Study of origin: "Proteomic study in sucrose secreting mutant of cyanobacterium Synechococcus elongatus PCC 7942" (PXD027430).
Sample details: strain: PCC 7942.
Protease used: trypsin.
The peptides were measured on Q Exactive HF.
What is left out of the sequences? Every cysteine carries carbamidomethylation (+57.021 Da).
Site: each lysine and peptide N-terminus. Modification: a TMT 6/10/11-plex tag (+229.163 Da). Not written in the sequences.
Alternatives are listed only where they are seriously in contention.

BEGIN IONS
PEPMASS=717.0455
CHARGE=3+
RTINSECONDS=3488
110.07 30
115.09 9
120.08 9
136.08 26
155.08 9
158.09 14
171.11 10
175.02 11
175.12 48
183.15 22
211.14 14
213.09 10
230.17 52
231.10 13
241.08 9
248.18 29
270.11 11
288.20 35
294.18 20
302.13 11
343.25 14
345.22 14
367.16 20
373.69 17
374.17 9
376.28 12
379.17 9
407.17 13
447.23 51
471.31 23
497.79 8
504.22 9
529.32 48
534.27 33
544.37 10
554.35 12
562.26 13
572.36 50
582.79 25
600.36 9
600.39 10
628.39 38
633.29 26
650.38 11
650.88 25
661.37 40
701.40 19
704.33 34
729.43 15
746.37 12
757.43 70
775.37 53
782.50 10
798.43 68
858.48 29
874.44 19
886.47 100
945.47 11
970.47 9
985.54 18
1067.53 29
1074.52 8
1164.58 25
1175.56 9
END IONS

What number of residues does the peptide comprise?
17 amino acid residues.

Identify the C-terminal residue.
Arginine, R.

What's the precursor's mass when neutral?
The expression (m/z − 1.00728) × 3 evaluates to 2148.115 Da.

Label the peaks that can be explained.
886.47 is b(6), 757.43 is b(5), 798.43 is y(6), 230.17 is cleaved tag, 175.12 is y(1), 529.32 is b(3), 661.37 is y(5), 628.39 is b(4), 288.20 is y(2), 534.27 is y(9)(2+), 110.07 is imm H, 858.48 is a(6), 1067.53 is y(9), 1164.58 is y(10), 582.79 is y(10)(2+), 294.18 is internal VPP, 367.16 is internal PPGD, 985.54 is b(7), 729.43 is a(5), 158.09 is y(1)-17, 343.25 is b(1), 407.17 is internal PGDH, 270.11 is internal PGD, 600.39 is a(4), 120.08 is imm F, 970.47 is y(8), 374.17 is internal PFE, 155.08 is internal PG, 504.22 is internal PPGDH

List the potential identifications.
LGEVEEVPPGDHPFEIR, probability 0.99